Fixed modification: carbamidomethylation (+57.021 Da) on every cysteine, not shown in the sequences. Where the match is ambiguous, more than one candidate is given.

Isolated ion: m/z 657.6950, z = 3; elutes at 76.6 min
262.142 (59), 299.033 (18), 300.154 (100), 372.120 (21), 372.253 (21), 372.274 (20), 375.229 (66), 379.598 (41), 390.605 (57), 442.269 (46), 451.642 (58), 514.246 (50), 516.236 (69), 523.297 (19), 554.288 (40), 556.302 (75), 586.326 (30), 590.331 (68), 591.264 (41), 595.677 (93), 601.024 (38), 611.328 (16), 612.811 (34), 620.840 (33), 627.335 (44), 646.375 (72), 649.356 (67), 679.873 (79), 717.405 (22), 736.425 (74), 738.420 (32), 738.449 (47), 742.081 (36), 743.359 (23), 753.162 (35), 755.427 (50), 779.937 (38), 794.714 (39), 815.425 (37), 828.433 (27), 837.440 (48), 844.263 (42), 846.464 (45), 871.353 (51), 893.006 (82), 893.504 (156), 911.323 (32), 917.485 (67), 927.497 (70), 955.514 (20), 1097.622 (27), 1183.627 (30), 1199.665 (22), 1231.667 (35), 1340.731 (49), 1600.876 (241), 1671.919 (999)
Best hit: DAIAELEALKAEATAVLDK
Confidence: 99%
Modified residues: none
Formula: C86H147N21O31
Mass error: +3.0 ppm
Intensity explained: 56%
Backbone bonds with an ion: 12 of 18
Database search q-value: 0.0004
Residues the ladder does not order: D1-A2, E7-L9, T14-V16, D18-K19
Fragment annotation:
y2+	262.14
y3+	375.23
y6+	646.38
y7+	717.41
y8+	846.46
y9+	917.49
y10++	523.30
y13++	679.87
y14++	736.43
y15+	1600.88
y16+	1671.92
y17++	893.01
b3+	300.15
y8-H2O+	828.43
y13-H2O+	1340.73
y17++ M+1	893.50

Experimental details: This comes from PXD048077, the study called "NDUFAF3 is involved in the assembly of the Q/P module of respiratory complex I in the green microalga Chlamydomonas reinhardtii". The sample derives from Chlamydomonas reinhardtii. The sample: material: purified mitochondria; extract: immunoprecipitation eluate. The peptides come from proteins digested with trypsin. Instrument used: Q Exactive.